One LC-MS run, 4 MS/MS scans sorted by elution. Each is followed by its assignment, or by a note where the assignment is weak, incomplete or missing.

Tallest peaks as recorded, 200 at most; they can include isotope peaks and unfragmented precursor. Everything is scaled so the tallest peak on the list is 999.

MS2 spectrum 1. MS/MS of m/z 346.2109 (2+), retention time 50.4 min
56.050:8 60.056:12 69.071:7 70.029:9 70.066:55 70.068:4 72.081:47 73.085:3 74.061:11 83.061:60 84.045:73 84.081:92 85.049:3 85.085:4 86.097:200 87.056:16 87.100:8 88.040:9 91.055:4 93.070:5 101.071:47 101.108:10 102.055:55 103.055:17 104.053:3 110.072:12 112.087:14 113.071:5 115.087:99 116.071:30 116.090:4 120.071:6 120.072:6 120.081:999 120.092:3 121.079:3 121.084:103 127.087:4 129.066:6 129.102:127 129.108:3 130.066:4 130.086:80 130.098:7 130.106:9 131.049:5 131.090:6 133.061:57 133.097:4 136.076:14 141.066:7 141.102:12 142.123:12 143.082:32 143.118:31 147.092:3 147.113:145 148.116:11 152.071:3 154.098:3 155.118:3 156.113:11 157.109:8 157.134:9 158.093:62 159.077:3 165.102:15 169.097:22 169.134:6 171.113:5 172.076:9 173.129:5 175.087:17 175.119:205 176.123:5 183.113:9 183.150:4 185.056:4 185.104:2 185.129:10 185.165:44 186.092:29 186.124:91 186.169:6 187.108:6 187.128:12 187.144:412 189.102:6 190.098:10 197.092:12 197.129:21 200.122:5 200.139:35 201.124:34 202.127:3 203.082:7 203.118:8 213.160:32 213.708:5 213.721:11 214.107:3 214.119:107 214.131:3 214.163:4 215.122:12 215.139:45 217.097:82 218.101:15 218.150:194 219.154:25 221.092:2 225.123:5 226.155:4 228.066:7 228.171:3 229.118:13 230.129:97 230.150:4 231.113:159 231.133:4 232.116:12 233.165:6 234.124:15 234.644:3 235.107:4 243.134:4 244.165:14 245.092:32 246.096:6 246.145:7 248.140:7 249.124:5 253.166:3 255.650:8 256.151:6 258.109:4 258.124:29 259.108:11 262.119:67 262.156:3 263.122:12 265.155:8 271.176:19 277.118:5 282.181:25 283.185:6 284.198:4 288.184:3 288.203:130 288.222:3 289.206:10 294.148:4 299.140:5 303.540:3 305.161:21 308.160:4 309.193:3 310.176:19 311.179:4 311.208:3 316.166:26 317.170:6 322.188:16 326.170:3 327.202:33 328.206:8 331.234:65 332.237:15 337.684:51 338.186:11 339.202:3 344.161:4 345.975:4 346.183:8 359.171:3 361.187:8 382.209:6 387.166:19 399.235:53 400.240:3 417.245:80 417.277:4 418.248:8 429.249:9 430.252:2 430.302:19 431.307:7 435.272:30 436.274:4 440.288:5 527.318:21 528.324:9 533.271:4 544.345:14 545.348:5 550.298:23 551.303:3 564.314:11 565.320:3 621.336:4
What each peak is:
| m/z | ion |
|---|---|
| 72.081 | imm. V |
| 73.085 | imm. V isotope |
| 84.081 | imm. K-NH3 |
| 85.085 | imm. K-NH3 isotope |
| 86.097 | imm. L/I |
| 87.100 | imm. L/I isotope |
| 101.108 | imm. K |
| 120.081 | imm. F |
| 121.084 | imm. F isotope |
| 129.102 | y1-H2O |
| 130.086 | y1-NH3 |
| 147.113 | y1 |
| 148.116 | y1 isotope |
| 200.139 | y2-H2O |
| 201.124 | y2-NH3 |
| 202.127 | y2-NH3 isotope |
| 218.150 | y2 |
| 219.154 | y2 isotope |
| 234.124 | a3 |
| 244.165 | y5++ |
| 262.119 | b3 |
| 263.122 | b3 isotope |
| 284.198 | internal VIA |
| 331.234 | y3 |
| 332.237 | y3 isotope |
| 361.187 | b4 |
| 430.302 | y4 |
| 431.307 | y4 isotope |
Top hit: GFGVIAK 80%
Observed mass: 690.407 Da

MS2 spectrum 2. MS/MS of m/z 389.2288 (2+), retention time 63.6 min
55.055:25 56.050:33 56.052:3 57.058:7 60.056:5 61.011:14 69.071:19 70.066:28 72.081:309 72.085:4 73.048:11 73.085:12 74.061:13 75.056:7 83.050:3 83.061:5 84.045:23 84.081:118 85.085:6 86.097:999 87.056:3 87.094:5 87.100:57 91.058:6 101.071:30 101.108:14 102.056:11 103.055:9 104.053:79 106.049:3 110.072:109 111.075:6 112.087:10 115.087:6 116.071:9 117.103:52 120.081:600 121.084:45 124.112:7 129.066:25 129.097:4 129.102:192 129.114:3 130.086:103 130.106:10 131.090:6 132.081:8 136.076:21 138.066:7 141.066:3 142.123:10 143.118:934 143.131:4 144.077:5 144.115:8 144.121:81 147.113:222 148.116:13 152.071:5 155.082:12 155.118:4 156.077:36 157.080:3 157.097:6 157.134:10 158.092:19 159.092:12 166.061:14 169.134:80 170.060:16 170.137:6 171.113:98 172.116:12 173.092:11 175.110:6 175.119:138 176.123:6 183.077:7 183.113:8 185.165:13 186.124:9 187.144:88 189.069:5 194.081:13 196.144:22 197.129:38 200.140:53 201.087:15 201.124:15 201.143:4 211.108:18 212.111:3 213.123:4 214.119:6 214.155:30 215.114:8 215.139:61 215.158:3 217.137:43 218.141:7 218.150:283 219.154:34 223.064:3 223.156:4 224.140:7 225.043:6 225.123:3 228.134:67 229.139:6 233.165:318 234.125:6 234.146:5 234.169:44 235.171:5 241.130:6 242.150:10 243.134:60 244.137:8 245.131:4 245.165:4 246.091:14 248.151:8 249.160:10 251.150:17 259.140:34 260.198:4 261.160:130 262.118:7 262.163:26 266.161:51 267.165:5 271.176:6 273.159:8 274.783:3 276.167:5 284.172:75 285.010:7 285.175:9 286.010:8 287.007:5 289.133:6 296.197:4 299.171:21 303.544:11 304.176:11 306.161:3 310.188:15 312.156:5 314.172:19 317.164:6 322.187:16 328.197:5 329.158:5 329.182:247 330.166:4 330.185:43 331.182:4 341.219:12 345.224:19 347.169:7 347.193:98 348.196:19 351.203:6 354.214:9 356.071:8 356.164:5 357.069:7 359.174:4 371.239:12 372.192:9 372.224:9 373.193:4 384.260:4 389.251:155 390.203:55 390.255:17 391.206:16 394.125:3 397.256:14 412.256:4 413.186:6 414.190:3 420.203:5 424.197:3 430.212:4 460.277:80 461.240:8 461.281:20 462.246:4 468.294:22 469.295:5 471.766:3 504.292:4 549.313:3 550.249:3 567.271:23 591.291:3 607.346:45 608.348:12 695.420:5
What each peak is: nothing assigned
Top hit: unassigned
Observed mass: 776.443 Da

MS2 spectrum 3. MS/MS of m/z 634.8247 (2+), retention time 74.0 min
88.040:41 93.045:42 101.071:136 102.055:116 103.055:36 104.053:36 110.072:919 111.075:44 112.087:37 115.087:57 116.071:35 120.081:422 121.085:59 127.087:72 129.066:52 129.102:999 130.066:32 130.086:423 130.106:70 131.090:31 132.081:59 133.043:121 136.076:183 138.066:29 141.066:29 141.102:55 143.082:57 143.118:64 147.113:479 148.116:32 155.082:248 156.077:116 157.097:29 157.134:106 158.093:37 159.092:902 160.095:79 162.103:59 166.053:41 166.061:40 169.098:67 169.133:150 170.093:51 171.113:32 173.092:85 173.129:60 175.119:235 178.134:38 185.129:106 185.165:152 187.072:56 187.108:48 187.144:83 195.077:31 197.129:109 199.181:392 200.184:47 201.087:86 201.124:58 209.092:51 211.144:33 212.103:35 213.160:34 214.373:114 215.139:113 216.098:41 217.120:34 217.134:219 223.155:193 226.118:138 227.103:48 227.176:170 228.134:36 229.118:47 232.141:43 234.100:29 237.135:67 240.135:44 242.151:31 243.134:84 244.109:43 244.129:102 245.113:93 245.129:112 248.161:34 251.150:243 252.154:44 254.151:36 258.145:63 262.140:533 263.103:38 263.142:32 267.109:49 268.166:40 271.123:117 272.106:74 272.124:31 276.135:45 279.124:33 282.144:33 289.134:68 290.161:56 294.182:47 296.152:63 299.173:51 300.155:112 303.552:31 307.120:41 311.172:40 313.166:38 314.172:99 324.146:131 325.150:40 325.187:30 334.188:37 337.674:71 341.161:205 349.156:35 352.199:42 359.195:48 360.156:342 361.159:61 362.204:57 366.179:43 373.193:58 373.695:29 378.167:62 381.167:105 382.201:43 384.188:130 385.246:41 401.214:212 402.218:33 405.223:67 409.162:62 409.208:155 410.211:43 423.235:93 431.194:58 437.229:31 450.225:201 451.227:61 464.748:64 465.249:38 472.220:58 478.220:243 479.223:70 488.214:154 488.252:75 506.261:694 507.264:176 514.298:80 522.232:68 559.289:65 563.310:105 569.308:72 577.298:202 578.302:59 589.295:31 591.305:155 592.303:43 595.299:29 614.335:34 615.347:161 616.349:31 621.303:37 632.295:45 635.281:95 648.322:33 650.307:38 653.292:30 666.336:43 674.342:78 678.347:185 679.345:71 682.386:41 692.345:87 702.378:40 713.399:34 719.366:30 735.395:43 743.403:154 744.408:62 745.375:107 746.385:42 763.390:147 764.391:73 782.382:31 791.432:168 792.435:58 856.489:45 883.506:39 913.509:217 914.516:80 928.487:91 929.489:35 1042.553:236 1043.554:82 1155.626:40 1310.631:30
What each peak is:
| m/z | ion |
|---|---|
| 88.040 | imm. D |
| 112.087 | imm. R-NH3 |
| 120.081 | imm. F |
| 121.085 | imm. F isotope |
| 157.134 | a2 |
| 158.093 | y1-NH3 |
| 175.119 | y1 |
| 185.129 | b2 |
| 360.156 | y3-NH3 |
| 361.159 | y3-NH3 isotope |
| 678.347 | b7 |
| 679.345 | b7 isotope |
| 791.432 | b8 |
| 792.435 | b8 isotope |
Top hit: LAFATSSLTDSR 35%
Observed mass: 1267.635 Da
Further peaks fit a co-eluting peptide: ILEGLQTLPER (2+, m/z 634.86): b2 227.176, y3 401.214, y4 514.298, y5 615.347, y6 743.403, y7 856.489, y8 913.509, y9 1042.553

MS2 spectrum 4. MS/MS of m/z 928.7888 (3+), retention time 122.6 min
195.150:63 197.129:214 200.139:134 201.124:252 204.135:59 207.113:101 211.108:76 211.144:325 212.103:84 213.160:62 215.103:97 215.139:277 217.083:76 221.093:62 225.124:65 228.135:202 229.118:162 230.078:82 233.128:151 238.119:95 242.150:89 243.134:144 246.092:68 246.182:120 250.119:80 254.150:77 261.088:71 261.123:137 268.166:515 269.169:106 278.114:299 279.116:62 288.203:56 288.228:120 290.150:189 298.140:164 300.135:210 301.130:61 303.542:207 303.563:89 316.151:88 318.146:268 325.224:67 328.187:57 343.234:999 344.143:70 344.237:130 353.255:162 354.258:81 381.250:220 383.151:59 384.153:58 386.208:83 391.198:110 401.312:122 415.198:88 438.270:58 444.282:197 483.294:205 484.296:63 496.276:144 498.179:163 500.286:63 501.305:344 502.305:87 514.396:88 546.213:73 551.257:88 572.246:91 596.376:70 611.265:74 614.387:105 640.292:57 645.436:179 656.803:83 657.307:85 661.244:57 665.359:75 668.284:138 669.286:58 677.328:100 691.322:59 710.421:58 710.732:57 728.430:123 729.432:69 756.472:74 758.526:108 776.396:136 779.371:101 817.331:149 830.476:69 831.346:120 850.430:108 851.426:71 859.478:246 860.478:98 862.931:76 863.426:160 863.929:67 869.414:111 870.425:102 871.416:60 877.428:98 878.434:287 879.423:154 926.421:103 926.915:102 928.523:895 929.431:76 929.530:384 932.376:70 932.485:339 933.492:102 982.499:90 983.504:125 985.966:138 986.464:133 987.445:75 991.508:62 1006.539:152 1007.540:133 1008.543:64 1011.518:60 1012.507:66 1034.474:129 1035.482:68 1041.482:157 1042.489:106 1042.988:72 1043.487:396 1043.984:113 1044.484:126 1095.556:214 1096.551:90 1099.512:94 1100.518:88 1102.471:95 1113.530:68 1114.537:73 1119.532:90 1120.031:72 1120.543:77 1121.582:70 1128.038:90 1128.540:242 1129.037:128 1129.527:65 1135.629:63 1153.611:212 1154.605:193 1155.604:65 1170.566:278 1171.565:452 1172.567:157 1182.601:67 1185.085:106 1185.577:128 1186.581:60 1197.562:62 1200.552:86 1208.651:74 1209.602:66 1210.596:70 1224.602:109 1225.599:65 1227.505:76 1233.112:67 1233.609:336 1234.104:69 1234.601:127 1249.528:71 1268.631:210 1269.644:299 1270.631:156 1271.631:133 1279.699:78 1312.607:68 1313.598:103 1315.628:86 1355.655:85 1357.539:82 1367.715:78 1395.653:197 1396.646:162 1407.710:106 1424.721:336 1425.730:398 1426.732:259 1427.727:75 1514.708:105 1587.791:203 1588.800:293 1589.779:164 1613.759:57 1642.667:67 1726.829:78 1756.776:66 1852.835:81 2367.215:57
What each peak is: nothing assigned
Top hit: unidentified
Observed mass: 2783.345 Da

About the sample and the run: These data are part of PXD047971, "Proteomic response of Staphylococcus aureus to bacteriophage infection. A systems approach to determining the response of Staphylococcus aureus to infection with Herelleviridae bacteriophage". organism=Staphylococcus aureus. The sample: strain: SA191REV (sequence type 239); material: cells; medium: LB. Protein cleavage by trypsin. Measured on Q Exactive HF.